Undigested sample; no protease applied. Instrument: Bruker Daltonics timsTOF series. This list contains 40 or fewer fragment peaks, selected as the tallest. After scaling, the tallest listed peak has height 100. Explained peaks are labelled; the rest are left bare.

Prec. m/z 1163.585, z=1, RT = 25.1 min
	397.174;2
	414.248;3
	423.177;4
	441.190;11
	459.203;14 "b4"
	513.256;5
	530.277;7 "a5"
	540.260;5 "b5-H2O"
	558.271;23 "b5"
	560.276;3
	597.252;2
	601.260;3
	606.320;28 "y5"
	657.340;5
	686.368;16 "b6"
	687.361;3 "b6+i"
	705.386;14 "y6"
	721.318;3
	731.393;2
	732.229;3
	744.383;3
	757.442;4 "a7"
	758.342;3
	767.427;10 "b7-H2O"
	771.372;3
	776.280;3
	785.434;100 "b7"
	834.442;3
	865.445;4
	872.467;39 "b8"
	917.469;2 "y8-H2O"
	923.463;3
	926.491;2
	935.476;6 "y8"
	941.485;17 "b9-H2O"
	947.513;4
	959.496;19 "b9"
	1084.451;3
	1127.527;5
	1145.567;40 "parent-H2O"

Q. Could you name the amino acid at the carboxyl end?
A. Tryptophan [W].

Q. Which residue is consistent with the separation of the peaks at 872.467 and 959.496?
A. The gap is 87.029, which matches serine (S), residue mass 87.032.

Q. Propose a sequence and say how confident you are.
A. EVTEVKVSSW
Chance of being right: 99%